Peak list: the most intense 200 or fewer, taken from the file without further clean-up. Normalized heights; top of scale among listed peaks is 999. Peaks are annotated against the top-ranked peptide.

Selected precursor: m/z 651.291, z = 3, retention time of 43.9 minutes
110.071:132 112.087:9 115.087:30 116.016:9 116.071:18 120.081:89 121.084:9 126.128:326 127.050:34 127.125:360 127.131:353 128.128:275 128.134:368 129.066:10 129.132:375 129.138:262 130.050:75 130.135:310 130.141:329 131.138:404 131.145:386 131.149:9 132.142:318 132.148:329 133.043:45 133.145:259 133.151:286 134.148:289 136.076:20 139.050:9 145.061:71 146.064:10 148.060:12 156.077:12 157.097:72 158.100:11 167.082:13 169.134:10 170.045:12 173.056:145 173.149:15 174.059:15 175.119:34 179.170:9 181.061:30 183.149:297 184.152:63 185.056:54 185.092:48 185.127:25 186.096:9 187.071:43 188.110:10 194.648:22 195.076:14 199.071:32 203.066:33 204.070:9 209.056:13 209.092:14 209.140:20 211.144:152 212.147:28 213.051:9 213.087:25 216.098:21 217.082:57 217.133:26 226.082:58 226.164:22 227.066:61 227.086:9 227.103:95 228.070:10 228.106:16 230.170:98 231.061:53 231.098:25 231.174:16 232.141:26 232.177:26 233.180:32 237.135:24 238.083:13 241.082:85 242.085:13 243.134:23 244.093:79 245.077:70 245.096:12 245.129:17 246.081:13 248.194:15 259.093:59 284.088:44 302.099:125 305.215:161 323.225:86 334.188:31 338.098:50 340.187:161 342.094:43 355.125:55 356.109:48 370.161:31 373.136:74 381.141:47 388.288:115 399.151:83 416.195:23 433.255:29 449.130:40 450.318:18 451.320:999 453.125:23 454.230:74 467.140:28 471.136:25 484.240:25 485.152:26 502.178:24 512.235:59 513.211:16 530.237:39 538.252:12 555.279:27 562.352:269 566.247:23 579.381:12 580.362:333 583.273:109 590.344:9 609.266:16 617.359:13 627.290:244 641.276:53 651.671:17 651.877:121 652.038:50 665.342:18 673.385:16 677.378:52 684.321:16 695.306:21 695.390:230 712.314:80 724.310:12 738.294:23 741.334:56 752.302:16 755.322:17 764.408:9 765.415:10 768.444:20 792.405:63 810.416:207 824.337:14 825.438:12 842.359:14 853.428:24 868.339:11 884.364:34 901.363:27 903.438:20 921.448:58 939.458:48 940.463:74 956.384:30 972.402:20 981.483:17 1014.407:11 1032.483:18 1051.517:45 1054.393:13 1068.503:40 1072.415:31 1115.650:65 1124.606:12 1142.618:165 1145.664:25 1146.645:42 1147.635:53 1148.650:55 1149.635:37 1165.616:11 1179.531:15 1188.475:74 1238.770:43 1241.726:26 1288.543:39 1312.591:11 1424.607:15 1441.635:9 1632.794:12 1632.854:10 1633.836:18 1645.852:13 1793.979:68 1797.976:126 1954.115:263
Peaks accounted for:
mz,ion
451.320,y1
226.164,y1^2
580.362,y2
695.390,y3
810.416,y4
939.458,y5
1068.503,y6
173.056,b2
302.099,b3
399.151,b4
512.235,b5
641.276,b6
755.322,b7
884.364,b8
562.352,y2-H2O
677.378,y3-H2O
792.405,y4-H2O
921.448,y5-H2O
1179.531,y7-H2O
284.088,b3-H2O
381.141,b4-H2O
738.294,b7-NH3
145.061,a2
484.240,a5
340.187,int(EPI)
355.125,int(ENE-H2O)
373.136,int(ENE)
454.230,int(PIEN)
502.178,int(ENEE)
583.273,int(PIENE)
712.314,int(PIENEE)
305.215,whole tag
126.128,tag reporter
127.125,tag reporter
127.131,tag reporter
128.128,tag reporter
128.134,tag reporter
129.132,tag reporter
129.138,tag reporter
130.135,tag reporter
130.141,tag reporter
131.138,tag reporter
131.145,tag reporter
131.149,tag reporter
132.142,tag reporter
132.148,tag reporter
133.145,tag reporter
133.151,tag reporter
134.148,tag reporter
146.064,a2 isotope
174.059,b2 isotope
Candidates:
  DGEPIENEEEDDEK(+304.21) [0.99]
Chemical formula: C73[13C]7H123N17[15N]2O37 | Monoisotopic mass: 1950.8503 Da | From protein: Neural cell adhesion molecule 1 (Ncam1, P13596) | Residues the ladder does not order: D1-G2

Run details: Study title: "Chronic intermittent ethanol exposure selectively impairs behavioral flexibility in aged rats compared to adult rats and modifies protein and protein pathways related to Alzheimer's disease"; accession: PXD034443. Sample from Rattus norvegicus. Sample details: material: hippocampus; time: young adult (8 weeks old at start); tmt mix: ethanol gavage and water gavage rats; fraction: 8. Enzyme used for proteolysis: trypsin. The instrument in this experiment was Q Exactive HF.